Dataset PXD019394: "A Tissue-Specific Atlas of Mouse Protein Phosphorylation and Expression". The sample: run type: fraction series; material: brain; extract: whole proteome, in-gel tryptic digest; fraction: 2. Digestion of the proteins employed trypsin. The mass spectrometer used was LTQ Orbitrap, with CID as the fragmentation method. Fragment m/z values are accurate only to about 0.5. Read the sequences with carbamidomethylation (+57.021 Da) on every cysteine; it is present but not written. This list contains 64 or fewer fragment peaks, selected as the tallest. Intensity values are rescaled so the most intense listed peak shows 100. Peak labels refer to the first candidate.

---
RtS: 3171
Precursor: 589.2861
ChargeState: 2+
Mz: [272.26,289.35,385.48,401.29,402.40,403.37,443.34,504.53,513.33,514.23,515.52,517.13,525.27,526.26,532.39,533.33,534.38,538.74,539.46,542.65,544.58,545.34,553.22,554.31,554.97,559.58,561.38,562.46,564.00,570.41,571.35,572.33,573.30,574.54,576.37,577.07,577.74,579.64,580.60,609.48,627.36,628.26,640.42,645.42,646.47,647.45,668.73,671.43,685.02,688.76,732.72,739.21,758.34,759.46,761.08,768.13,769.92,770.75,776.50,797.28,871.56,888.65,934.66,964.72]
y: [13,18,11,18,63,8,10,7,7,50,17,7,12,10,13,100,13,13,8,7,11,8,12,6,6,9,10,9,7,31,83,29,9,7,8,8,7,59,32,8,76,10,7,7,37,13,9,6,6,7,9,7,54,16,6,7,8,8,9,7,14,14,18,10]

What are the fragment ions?
y4 = 533.33 | b5-H2O = 627.36 | y3 = 402.40 | b4-H2O = 514.23 | y5 = 646.47 | y2 = 289.35 | b3-H2O = 401.29 | b7-H2O or y7-NH3 = 871.56 | y7 = 888.65 | b2-H2O or y2-NH3 = 272.26 | y4 13C = 534.38 | b4 = 532.39 | y5 13C = 647.45 | b5-H2O 13C = 628.26 | b6 = 776.50 | y3 13C = 403.37 | b5 = 645.42

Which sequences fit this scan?
ECELLMLNR
Estimated confidence: 0.99
Next best: -

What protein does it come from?
Zinc finger ZZ-type and EF-hand domain-containing protein 1 (Zzef1, Q5SSH7), residues 943 to 951.

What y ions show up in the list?
y2, y3, y4, y5 and y7.

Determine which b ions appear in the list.
b4, b5 and b6.

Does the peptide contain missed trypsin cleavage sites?
Count: 0.